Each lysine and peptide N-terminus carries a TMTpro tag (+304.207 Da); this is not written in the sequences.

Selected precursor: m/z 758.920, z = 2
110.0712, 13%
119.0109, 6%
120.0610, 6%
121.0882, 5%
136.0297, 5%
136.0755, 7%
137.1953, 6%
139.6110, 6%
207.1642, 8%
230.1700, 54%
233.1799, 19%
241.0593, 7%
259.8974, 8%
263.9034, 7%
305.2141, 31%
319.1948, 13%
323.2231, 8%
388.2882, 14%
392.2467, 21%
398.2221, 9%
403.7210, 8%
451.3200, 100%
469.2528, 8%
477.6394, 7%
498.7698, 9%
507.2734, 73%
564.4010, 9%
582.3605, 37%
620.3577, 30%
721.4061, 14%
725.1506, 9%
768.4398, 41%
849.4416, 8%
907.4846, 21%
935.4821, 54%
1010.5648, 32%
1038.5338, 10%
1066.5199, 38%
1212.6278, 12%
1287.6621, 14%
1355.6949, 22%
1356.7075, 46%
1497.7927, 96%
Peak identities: intact tag at 305.2141 | b1 at 392.2467 | y1 at 451.3200 | b2 at 507.2734 | y2 at 582.3605 | b3 at 620.3577 | y3 at 768.4398 | a5 at 907.4846 | b5 at 935.4821 | y5 at 1010.5648 | b6 at 1066.5199
Candidate: SDLEWMK - near certain
Chemical formula: C56[13C]14H111N11[15N]4O19S | Calculated mass: 1515.8252 Da | Matched intensity: 50% | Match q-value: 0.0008 | Source protein: Nebulin (Neb, A0A571BF58) | Position in protein: 4353-4359 | Order not shown by the fragments: none

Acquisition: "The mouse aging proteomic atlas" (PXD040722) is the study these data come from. Organism of origin: Mus musculus. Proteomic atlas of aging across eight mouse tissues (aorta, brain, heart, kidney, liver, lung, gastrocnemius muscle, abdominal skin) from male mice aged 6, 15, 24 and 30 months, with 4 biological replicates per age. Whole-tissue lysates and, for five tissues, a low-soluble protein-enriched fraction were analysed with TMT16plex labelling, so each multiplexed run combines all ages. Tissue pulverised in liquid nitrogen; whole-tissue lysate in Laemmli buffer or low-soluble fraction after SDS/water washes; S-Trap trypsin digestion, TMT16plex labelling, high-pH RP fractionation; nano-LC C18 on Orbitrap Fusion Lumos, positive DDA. The sample: strain: C57BL/6J; genotype: wild type; mixed in run: ages 6, 15, 24 and 30 months. Enzyme used for proteolysis: trypsin. The instrument was Orbitrap Fusion Lumos.